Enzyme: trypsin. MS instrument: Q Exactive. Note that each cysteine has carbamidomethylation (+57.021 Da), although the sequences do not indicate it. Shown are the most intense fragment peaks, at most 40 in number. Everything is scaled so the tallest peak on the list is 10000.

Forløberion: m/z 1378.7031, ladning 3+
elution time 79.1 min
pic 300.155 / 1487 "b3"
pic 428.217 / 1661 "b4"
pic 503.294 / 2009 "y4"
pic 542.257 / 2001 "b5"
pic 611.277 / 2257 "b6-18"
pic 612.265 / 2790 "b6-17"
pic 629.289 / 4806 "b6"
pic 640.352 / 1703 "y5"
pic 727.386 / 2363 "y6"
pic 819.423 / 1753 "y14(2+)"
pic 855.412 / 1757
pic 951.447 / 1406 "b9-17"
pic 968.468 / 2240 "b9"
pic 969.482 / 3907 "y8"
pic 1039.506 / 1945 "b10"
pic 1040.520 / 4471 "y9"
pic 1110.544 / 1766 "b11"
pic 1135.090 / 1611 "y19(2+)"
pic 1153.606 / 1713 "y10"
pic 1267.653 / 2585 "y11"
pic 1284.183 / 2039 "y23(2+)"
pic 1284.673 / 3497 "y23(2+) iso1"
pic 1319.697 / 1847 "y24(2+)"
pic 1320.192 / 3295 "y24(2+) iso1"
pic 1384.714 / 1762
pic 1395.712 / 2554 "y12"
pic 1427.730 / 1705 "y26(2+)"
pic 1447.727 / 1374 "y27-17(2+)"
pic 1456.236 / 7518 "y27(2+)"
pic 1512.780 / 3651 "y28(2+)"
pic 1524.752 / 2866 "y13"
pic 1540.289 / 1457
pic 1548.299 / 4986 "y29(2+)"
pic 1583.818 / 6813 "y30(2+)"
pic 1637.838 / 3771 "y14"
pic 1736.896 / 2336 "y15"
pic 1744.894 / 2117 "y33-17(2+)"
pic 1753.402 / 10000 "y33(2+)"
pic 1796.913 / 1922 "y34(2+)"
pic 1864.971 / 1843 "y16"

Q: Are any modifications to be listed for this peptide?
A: No, nothing to report.

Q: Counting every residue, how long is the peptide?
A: 39 residues in total.

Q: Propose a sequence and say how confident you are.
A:
1. VAEQNSPEIAALGSEAGGALYQLQVLEQNLANQSHNITR: confident, 99%

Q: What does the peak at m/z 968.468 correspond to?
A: m/z 968.468, ion b9, the first 9 residues (VAEQNSPEI), charge 1+.

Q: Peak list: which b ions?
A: b3, b4, b5, b6, b9, b10 and b11.

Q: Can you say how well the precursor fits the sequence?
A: m/z calculated: 1378.6999. Resulting error: +2.3 ppm.

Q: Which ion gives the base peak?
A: It is y33(2+) at m/z 1753.402: the last 33 residues (PEIAALGSEAGGALYQLQVLEQNLANQSHNITR), charge 2+.